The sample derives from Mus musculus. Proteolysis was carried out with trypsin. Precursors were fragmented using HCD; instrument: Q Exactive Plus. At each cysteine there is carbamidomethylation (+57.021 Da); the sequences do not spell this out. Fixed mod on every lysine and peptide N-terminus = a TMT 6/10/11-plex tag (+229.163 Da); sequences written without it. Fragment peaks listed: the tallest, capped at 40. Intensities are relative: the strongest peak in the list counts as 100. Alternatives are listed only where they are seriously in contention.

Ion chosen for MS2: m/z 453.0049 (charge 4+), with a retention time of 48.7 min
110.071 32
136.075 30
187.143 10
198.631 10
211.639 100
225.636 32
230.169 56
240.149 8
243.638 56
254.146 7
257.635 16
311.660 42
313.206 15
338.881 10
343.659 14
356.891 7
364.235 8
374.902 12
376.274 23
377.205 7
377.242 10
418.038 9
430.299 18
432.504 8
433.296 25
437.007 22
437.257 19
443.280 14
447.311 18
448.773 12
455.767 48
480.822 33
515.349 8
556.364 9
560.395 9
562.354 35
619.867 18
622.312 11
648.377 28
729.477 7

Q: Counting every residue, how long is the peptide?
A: Its length is 11 residues.

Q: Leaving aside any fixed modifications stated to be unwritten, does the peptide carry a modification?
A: Modified: yes (oxidation on M1).

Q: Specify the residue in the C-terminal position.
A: Lysine (K)

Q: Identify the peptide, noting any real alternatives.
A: M[Oxidation]HGDYTLTLRK
Confidence: near certain
Alternative assignments: none close

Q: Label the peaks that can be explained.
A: y1+ +K (376.274), y5++ (430.299), y6++ +T (480.822), y7++ +Y (562.354), y8++ +D (619.867), y9++ +G (648.377), b1+ +M[Oxidation] (377.205), b2++ +H (257.635), b4++ +GD (343.659), y2-NH3+ (515.349), y4-NH3+ (729.477), b4-CH4SO+ (622.312), precursor-CH4SO++++ (437.007), imm H (110.071), imm Y (136.075), cleaved tag (230.169), precursor-CH4SO++++ isotope (437.257)

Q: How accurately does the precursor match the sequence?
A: The error is -6.4 ppm, given a calculated m/z of 453.0078.

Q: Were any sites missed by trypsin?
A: 1 in total, after R10.